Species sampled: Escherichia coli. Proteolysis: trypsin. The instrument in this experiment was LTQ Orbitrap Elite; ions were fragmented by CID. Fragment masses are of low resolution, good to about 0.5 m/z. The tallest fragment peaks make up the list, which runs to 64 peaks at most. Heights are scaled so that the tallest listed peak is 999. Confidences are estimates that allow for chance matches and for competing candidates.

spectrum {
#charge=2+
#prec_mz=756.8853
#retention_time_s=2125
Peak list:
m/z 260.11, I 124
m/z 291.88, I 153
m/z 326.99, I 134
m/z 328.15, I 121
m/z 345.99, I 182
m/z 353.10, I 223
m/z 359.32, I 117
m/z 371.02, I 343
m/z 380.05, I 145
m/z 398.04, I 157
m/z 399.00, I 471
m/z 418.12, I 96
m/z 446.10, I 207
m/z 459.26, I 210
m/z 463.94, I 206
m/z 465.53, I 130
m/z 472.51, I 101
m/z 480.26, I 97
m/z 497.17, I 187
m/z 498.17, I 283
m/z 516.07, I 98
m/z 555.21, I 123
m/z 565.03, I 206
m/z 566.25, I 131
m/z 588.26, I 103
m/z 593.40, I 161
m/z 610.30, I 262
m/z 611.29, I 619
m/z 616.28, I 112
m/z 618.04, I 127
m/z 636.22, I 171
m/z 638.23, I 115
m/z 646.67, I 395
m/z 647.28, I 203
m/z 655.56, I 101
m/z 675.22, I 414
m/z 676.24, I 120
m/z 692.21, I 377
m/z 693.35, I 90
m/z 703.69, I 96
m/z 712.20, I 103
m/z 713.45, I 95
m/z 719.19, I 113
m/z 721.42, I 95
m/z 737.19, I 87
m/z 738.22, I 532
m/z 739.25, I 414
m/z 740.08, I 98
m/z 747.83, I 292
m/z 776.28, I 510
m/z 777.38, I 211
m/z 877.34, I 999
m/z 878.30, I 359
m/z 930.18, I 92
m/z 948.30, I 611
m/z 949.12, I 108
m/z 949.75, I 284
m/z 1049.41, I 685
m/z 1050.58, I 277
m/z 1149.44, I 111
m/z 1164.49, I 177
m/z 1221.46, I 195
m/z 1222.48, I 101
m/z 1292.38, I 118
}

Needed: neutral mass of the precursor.
1511.756 Da, which is the difference m/z − 1.00728 multiplied by 2.

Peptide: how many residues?
A total of 15 residues.

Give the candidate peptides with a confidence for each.
  GYAGDTATTSEIKAK (99%)

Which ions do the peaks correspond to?
- b3, 291.88
- y3, 345.99
- b5-H2O, 446.10
- y4, 459.26
- b5, 463.94
- b6, 565.03
- y5, 588.26
- y12++, 611.29
- b7-H2O, 618.04
- b7, 636.22
- y13++, 646.67
- y6, 675.22
- y6 13C, 676.24
- b8-H2O, 719.19
- b8, 737.19
- prec-H2O++, 747.83
- y7, 776.28
- y7 13C, 777.38
- y8, 877.34
- y8 13C, 878.30
- y9, 948.30
- y9 13C, 949.12
- y10, 1049.41
- y10 13C, 1050.58
- y11, 1164.49
- y12, 1221.46
- y12 13C, 1222.48
- y13, 1292.38

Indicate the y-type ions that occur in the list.
y3, y4, y5, y6, y7, y8, y9, y10, y11, y12 and y13.

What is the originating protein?
Osmotically-inducible protein Y (osmY, P0AFH8), residues 131 to 145.

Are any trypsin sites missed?
1 left uncut: after K13.

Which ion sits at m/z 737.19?
What appears at m/z 737.19 is b8, namely the first 8 residues (GYAGDTAT), charge 1+.